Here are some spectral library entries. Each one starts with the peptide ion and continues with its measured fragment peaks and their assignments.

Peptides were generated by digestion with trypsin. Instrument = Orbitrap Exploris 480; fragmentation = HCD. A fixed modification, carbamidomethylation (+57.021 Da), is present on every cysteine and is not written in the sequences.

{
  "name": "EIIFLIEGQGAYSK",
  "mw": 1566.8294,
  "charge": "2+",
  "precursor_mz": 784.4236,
  "peakList": [[110.071, 140], [120.081, 746, "Imm-F"], [129.066, 65, "int(GA)"], [129.102, 315, "y1-H2O"], [130.086, 110, "y1-NH3"], [136.076, 261, "Imm-Y"], [143.118, 110], [147.113, 195, "y1"], [153.102, 113], [159.092, 137], [171.113, 86], [173.128, 64], [175.119, 175], [183.149, 115], [185.165, 110], [187.108, 76], [190.064, 86], [197.129, 158], [199.181, 142, "int(II-CO)"], [201.033, 124], [201.106, 190], [201.124, 95], [211.144, 63], [215.139, 958, "a2"], [218.060, 651], [221.129, 60], [225.124, 147, "b2-H2O"], [227.176, 96, "int(II)"], [229.101, 157], [233.165, 410, "int(IF-CO)"], [234.145, 170, "y2"], [240.135, 159], [243.134, 999, "b2"], [261.160, 403, "int(IF)"], [310.213, 73], [322.188, 404], [338.208, 227, "b3-H2O"], [356.218, 485, "b3"], [374.244, 175, "int(IIF)"], [390.202, 146], [397.209, 260, "y3"], [415.180, 143], [425.178, 64], [458.753, 58], [468.246, 97, "y4"], [475.292, 101, "a4"], [485.277, 170, "b4-H2O"], [503.287, 365, "b4"], [525.267, 288, "y5"], [528.315, 95], [538.262, 188], [616.372, 114, "b5"], [710.347, 634, "y7"], [724.326, 283], [821.379, 154, "y8-H2O"], [823.394, 312], [839.389, 682, "y8"], [952.473, 754, "y9"], [1009.473, 406], [1065.557, 469, "y10"], [1140.513, 139], [1212.626, 482, "y11"], [1237.567, 786], [1325.710, 122, "y12"]]
}
Confidence in the match: secure

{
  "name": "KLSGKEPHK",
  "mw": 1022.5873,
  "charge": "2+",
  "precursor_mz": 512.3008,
  "peakList": [[110.071, 39, "Imm-H"], [129.102, 999, "y1-H2O"], [130.086, 127, "y1-NH3"], [136.076, 59], [147.113, 183, "y1"], [156.077, 16], [166.061, 23], [171.113, 17], [197.165, 145], [214.192, 26, "a2"], [224.176, 50, "b2-H2O"], [225.160, 42, "b2-NH3"], [235.119, 164, "int(PH)"], [242.187, 87, "b2"], [253.130, 46], [266.159, 34, "y2-H2O"], [273.156, 19, "int(SGK)"], [284.172, 88, "y2"], [310.176, 127], [329.218, 29, "b3"], [357.653, 31], [363.214, 96, "y3-H2O"], [364.161, 16, "int(EPH)"], [381.225, 435, "y3"], [382.705, 21, "y7-H2O^2+"], [384.186, 28], [391.711, 60, "y7^2+"], [402.199, 33, "int(SGKE)"], [425.251, 65], [439.248, 90, "b8^2+"], [448.254, 154, "y8^2+"], [480.239, 73], [492.256, 49, "y4-H2O"], [494.292, 26], [494.784, 32], [495.274, 26], [503.296, 136, "prec-H2O^2+"], [503.791, 137, "prec-NH3^2+"], [510.267, 45, "y4"], [514.334, 35, "b5"], [515.282, 29], [608.315, 43], [618.298, 17], [625.367, 100, "b6-H2O"], [633.273, 21], [636.310, 74], [643.377, 69, "b6"], [650.301, 171], [654.320, 59], [695.384, 88, "y6"], [714.299, 114], [721.399, 19], [749.392, 48], [764.405, 107, "y7-H2O"], [767.406, 26], [782.415, 684, "y7"], [813.363, 25], [849.492, 22, "a8"], [859.479, 22, "b8-H2O"], [860.469, 17, "b8-NH3"], [877.369, 16], [877.487, 117, "b8"], [895.499, 357, "y8"], [905.484, 18]]
}
Confidence in the match: secure

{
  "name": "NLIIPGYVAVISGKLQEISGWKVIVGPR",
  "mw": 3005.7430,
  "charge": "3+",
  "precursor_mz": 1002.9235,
  "peakList": [[120.081, 68], [129.102, 47], [136.076, 104, "Imm-Y"], [141.918, 39], [141.974, 48], [142.029, 42], [175.119, 45, "y1"], [199.181, 41], [200.139, 354, "a2"], [211.144, 42, "int(IP)"], [228.135, 581, "b2"], [235.144, 62, "int(YV-CO)"], [263.140, 33, "int(YV)"], [280.085, 95], [298.096, 159], [313.224, 128, "a3"], [318.145, 83, "int(PGY)"], [329.194, 66, "y3"], [341.219, 944, "b3"], [389.218, 48], [417.214, 98, "int(PGYV)"], [428.262, 42, "y4"], [454.302, 90, "b4"], [460.256, 46], [488.250, 171, "int(PGYVA)"], [541.346, 37, "y5"], [559.321, 55], [570.212, 144], [587.319, 169, "int(PGYVAV)"], [588.224, 76], [640.414, 51, "y6"], [700.404, 92], [745.422, 48], [768.511, 48, "y7"], [851.822, 150], [858.508, 41], [884.517, 34], [889.852, 65], [927.535, 71, "y17^2+"], [972.556, 51], [984.074, 79, "y18^2+"], [1011.607, 48, "y9"], [1021.569, 46], [1033.607, 81, "y19^2+"], [1069.130, 117, "y20^2+"], [1085.638, 46], [1092.606, 36], [1098.643, 97, "y10"], [1118.670, 58, "y21^2+"], [1211.729, 52, "y11"], [1228.717, 43, "y23^2+"], [1268.723, 89, "y24-NH3^2+"], [1277.232, 999, "y24^2+"], [1304.684, 452], [1333.775, 142, "y25^2+"], [1340.772, 58, "y12"], [1342.747, 37], [1390.313, 46, "y26^2+"], [1417.769, 99], [1468.830, 54, "y13"], [1581.910, 78, "y14"], [1767.035, 43, "y16"], [1854.056, 67, "y17"], [1967.146, 36, "y18"]]
}
Confidence in the match: secure

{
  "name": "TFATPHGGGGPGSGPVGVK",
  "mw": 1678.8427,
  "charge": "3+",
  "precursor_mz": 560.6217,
  "peakList": [[110.071, 154, "Imm-H"], [120.081, 229, "Imm-F"], [129.102, 185, "y1-H2O"], [130.086, 70, "y1-NH3"], [136.076, 75], [147.113, 138, "y1"], [157.097, 25, "int(VG)"], [157.133, 26], [166.061, 73], [173.092, 22, "int(AT)"], [175.119, 59], [176.107, 56], [177.102, 55], [195.087, 31, "int(HG)"], [203.118, 26], [207.124, 54, "int(PH-CO)"], [217.137, 29], [219.113, 28, "int(FA)"], [221.128, 999, "a2"], [234.124, 22], [235.119, 160, "int(PH)"], [246.181, 35, "y2"], [249.124, 146, "b2"], [251.151, 60], [281.071, 27], [283.111, 26], [303.202, 95, "y3"], [311.106, 23], [320.160, 30, "b3"], [330.112, 47], [382.143, 26], [399.229, 30, "y9^2+"], [463.204, 28, "int(PHGGGG)"], [499.324, 42, "y5"], [503.775, 51], [529.298, 52], [542.799, 23], [556.345, 65, "y6"], [572.797, 22, "y14-H2O^2+"], [581.801, 232, "y14^2+"], [586.793, 224], [588.308, 63], [621.323, 90, "y15-H2O^2+"], [629.397, 210], [630.329, 246, "y15^2+"], [643.378, 45, "y7"], [659.347, 53], [680.851, 35, "y16^2+"], [685.844, 24], [700.398, 69, "y8"], [707.366, 138, "y17-H2O^2+"], [716.369, 76, "y17^2+"], [741.378, 48], [772.433, 26], [789.905, 25, "y18^2+"], [797.451, 57, "y9"], [820.455, 23], [854.472, 31, "y10"], [869.483, 109], [883.404, 23, "b10"], [911.494, 34, "y11"], [968.516, 85, "y12"], [1025.536, 283, "y13"], [1162.597, 70, "y14"]]
}
Confidence in the match: secure